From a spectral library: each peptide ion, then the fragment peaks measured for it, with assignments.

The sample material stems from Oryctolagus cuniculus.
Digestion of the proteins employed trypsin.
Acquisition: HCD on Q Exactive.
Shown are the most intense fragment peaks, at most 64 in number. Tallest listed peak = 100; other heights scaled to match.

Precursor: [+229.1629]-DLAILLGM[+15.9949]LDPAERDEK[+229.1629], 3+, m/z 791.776
106.000; 5,
115.087; 5,
120.694; 5,
140.775; 5,
178.059; 6,
194.423; 6,
228.202; 10,
230.170; 18 = cleaved tag,
249.715; 6,
267.030; 7,
292.209; 5,
292.765; 6,
345.197; 11 = b1,
376.274; 9 = y1,
388.726; 6 = y4^2,
414.635; 6,
430.286; 8 = a2,
458.280; 5 = b2,
529.316; 24 = b3,
536.284; 7,
537.255; 7,
537.293; 100 = y7^2,
569.269; 6 = PAERD internal,
620.342; 8 = y3,
642.400; 18 = b4,
721.583; 6,
747.412; 8,
755.485; 18 = b5,
770.439; 13 = precursor-64^3,
834.461; 5,
867.465; 6,
868.569; 13 = b6,
916.448; 6,
997.378; 6,
1073.578; 7 = y7,
1076.594; 9,
1236.734; 11 = b10-64,
1258.122; 7,
1480.459; 7,
1875.839; 7,
2007.711; 8,
2262.243; 7
Reliability: 0.99

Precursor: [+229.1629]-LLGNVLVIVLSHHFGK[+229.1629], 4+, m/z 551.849
110.072; 51 = H immonium,
120.081; 3 = F immonium,
135.452; 3,
141.102; 4,
172.071; 5 = GN internal,
185.165; 29 = VL-28 internal,
213.159; 33 = VL internal,
213.978; 3,
225.098; 7 = SH internal,
230.170; 14 = cleaved tag,
242.124; 3,
247.130; 4 = HH-28 internal,
264.844; 3,
275.124; 6 = HH internal,
285.134; 5 = HF internal,
312.228; 9 = VLV internal,
315.260; 3 = a1,
326.243; 4 = LVI internal,
338.181; 5 = LSH internal,
343.254; 15 = b1,
352.144; 3,
359.215; 21 = y4^2,
362.156; 5 = SHH internal,
376.275; 8 = y1,
427.744; 12 = y5^2,
433.297; 41 = y2,
456.338; 12 = b2,
471.261; 5 = y6^2,
471.761; 5 = y6^2 M+1,
492.445; 4,
513.360; 20 = b3,
527.805; 10 = y7^2,
577.334; 9 = y8^2,
580.365; 52 = y3,
599.405; 11 = a4,
623.248; 4,
625.526; 3,
626.394; 4,
627.351; 5,
627.403; 100 = b4,
630.405; 4,
633.878; 10 = y9^2,
634.380; 11 = y9^2 M+1,
654.141; 3,
659.395; 4,
683.410; 9 = y10^2,
698.477; 17 = a5,
717.424; 36 = y4,
726.408; 5,
726.470; 58 = b5,
741.967; 3,
763.771; 3,
790.119; 4,
839.557; 17 = b6,
854.476; 3 = y5,
938.625; 7 = b7,
941.504; 4,
1005.227; 3,
1112.670; 3,
1357.990; 3,
1470.540; 5,
1788.905; 4,
1811.869; 3,
2153.452; 5
Reliability: 0.99

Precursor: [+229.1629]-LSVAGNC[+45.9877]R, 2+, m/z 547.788
110.072; 53,
112.087; 13 = R-17 immonium,
115.087; 6,
116.071; 12,
122.009; 6,
135.497; 5,
136.076; 5,
158.092; 16 = y1-17,
165.496; 6,
175.119; 54 = y1,
176.159; 9,
180.198; 6,
186.153; 8,
188.159; 8,
210.087; 42,
230.170; 100 = cleaved tag,
238.082; 50,
238.572; 6,
243.108; 6 = AGN internal,
248.181; 6,
255.044; 5,
259.085; 6,
268.165; 7,
288.203; 6,
307.089; 11 = y2-17,
315.259; 9 = a1,
316.148; 6,
339.319; 5,
343.254; 12 = b1,
359.212; 6,
365.239; 8,
376.275; 21,
393.233; 21,
402.291; 7 = a2,
421.133; 6 = y3-17,
430.286; 22 = b2,
450.233; 6,
478.324; 6,
506.281; 7,
507.799; 9,
529.355; 12 = b3,
566.217; 14 = y5,
588.355; 27,
606.353; 6,
646.354; 9,
657.411; 14 = b5,
752.317; 8 = y7,
759.435; 20,
771.454; 14 = b6,
807.400; 8,
828.751; 6,
865.406; 7,
921.459; 6,
936.433; 14,
937.436; 25,
937.531; 6,
940.445; 12,
1034.292; 7
Reliability: 0.98

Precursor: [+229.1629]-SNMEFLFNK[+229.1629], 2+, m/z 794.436
107.931; 8,
131.864; 10,
157.465; 10,
173.301; 9,
188.159; 14,
195.715; 9,
228.687; 8,
230.170; 100 = cleaved tag,
327.064; 8,
376.275; 16 = y1,
431.244; 14 = b2,
486.166; 9,
490.318; 26 = y2,
492.969; 8,
496.570; 8,
637.388; 9 = y3,
651.938; 10,
691.327; 21 = b4,
751.894; 9,
790.218; 9,
810.401; 11 = a5,
838.395; 20 = b5,
891.754; 10,
951.476; 12 = b6,
969.304; 10,
1186.043; 13,
1213.574; 11
Reliability: 0.99